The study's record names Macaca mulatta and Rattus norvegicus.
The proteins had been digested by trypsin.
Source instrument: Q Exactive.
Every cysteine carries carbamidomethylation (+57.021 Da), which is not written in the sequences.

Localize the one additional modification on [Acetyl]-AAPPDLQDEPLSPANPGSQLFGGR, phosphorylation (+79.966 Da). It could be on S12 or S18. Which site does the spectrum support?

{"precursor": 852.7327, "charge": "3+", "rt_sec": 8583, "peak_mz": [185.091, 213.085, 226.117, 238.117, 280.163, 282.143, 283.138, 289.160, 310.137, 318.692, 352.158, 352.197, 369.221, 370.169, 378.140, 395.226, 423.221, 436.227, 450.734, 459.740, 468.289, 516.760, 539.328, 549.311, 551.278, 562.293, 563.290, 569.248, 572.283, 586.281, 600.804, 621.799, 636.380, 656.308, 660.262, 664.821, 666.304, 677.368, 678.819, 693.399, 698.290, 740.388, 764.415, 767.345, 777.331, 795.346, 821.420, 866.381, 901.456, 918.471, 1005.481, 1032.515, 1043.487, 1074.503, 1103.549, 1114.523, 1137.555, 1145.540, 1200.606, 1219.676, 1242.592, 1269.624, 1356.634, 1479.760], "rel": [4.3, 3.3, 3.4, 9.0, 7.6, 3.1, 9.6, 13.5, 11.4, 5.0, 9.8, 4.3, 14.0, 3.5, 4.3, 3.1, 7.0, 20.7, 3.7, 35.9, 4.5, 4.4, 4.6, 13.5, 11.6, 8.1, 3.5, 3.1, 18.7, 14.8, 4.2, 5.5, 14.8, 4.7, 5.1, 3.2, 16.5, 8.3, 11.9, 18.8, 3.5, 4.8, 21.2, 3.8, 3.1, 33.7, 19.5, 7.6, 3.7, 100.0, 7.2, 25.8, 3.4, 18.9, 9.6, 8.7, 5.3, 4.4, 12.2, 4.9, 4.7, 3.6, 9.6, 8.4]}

The modification sits at S12, so the peptide is [Acetyl]-AAPPDLQDEPLS[Phospho]PANPGSQLFGGR. The fragment evidence, y9(2+) at 459.740, y9 at 918.471 and y10 at 1032.515, agrees with S12 but not with S18.

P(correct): 99%
Interpreted peaks: 185.091 (b2), 213.085 (PD internal), 282.143 (b3), 283.138 (PAN internal), 289.160 (y3), 310.137 (PPD internal), 370.169 (PGSQ internal), 378.140 (PLS[Phospho] internal), 423.221 (PPDL internal), 436.227 (y4), 450.734 (y9-18(2+)), 459.740 (y9(2+)), 516.760 (y10(2+)), 549.311 (y5), 551.278 (PPDLQ internal), 569.248 (PDLQD internal), 600.804 (y12(2+)), 666.304 (PPDLQD internal), 677.368 (y6), 698.290 (PDLQDE internal), 740.388 (y15-98(2+)), 821.420 (y8), 918.471 (y9), 1032.515 (y10), 1103.549 (y11), 1137.555 (y22-98(2+)), 1200.606 (y12), 1269.624 (y13-98), 1479.760 (y15-98)